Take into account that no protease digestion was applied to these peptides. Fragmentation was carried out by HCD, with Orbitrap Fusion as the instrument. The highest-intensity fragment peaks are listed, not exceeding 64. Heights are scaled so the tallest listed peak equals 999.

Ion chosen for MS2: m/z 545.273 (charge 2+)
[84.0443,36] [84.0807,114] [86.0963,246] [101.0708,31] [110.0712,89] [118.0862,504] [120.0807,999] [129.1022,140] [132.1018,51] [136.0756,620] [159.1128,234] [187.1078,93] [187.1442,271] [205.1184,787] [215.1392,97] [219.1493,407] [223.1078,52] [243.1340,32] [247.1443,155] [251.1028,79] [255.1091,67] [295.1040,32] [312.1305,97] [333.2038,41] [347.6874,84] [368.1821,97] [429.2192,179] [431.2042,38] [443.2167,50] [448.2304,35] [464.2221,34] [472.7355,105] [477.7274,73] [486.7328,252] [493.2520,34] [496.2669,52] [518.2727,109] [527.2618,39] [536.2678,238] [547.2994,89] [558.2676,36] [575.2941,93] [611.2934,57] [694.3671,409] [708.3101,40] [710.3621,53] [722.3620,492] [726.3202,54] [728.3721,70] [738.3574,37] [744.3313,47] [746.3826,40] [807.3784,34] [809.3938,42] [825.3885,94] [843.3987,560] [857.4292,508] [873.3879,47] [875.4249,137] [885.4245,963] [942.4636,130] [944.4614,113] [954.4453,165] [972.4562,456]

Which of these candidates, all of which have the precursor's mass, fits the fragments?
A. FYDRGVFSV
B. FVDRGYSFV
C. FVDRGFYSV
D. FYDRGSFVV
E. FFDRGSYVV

C, that is, FVDRGFYSV. How many b and y ions match? 8 for A, 11 for B, 14 for C, 6 for D and 5 for E.

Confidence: very strong
Peak identities:
118.0862 → y1+
205.1184 → y2+
368.1821 → y3+
728.3721 → y6+
843.3987 → y7+
942.4636 → y8+
247.1443 → b2+
518.2727 → b4+
575.2941 → b5+
722.3620 → b6+
885.4245 → b7+
443.2167 → b7++
972.4562 → b8+
486.7328 → b8++
187.1078 → y2-H2O+
710.3621 → y6-H2O+
825.3885 → y7-H2O+
558.2676 → b5-NH3+
954.4453 → b8-H2O+
477.7274 → b8-H2O++
219.1493 → a2+
547.2994 → a5+
694.3671 → a6+
857.4292 → a7+
944.4614 → a8+
536.2678 → p-H2O++
223.1078 → int. YS-CO
251.1028 → int. YS
120.0807 → imm. F
136.0756 → imm. Y